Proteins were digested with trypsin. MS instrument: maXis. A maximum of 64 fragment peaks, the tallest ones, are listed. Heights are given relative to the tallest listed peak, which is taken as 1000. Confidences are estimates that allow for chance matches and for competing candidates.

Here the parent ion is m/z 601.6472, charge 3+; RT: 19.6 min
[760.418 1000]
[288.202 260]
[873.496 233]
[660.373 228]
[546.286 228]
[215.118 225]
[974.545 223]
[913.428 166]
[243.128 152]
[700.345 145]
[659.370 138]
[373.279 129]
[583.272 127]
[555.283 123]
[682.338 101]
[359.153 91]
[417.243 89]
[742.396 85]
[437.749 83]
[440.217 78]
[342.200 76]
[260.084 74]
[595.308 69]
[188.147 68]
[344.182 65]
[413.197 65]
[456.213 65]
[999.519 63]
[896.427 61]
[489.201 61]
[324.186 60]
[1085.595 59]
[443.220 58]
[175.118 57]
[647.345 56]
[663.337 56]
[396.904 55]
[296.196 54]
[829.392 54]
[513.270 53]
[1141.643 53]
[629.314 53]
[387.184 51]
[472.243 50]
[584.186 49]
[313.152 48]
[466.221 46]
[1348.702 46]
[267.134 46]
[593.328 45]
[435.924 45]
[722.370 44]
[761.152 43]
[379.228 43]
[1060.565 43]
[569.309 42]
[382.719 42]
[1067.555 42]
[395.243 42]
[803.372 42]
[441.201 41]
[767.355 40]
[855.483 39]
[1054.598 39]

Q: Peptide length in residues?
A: A total of 16 residues.

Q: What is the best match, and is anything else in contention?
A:
* EIVDSGVETITIEELR (almost certain, 99%)

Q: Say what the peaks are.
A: 175.118: y1 | 260.084: internal DSG | 288.202: y2 | 324.186: b3-18 | 342.200: b3 | 344.182: internal ETI | 359.153: internal VDSG | 387.184: internal GVET | 417.243: y3 | 546.286: y4 | 583.272: b6-18 | 659.370: y5 | 682.338: b7-18 | 700.345: b7 | 722.370: y13-18(2+) | 742.396: y6-18 | 760.418: y6 | 829.392: b8 | 855.483: y7-18 | 873.496: y7 | 974.545: y8

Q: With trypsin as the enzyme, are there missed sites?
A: No site was missed.

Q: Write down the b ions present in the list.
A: b3, b7 and b8.